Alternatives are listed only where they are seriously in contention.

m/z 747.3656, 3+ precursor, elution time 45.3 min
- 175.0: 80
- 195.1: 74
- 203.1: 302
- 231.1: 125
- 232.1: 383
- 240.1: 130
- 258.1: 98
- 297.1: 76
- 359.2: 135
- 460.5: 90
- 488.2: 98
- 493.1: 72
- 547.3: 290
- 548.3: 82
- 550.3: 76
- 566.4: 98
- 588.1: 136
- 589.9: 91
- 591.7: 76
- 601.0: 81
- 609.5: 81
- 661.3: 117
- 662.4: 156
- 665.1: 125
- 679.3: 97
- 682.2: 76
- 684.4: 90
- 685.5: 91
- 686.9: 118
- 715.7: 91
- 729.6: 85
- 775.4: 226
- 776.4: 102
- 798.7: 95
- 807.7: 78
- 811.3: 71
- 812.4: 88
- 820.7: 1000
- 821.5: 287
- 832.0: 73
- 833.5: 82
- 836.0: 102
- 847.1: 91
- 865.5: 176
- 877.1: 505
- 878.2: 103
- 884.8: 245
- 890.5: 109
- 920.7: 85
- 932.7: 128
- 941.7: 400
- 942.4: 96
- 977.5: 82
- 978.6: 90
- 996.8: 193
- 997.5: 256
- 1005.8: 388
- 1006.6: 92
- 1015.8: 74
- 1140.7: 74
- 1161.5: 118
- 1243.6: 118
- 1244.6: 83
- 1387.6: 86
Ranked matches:
- TEQELPRPQSPSDLDSLDGR | high
Elemental formula: C92H150N28O37 | Error: +1.5 ppm | Explained intensity: 48% | Protein match: Atrophin-1 (Atn1, O35126) | Organism: Mus musculus | Precursor neutral mass: 2239.075 Da | Order not shown by the fragments: T1-E2, P6-Q9, S10-P11, S16-D18
Assignments:
y15^2+ 820.7
y16^2+ 877.1
y17^2+ 941.7
y18^2+ 1005.8
y2 232.1
a2 203.1
y5 547.3
y7 775.4
y6 662.4
b3 359.2
b2 231.1
y11 1161.5
y8 890.5
y7 isotope 776.4
b4 488.2
y5 isotope 548.3
y9 977.5
y1 175.0

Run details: Sample origin: Mus musculus. Proteolysis: trypsin. Fragment masses are of low resolution, good to about 0.5 m/z.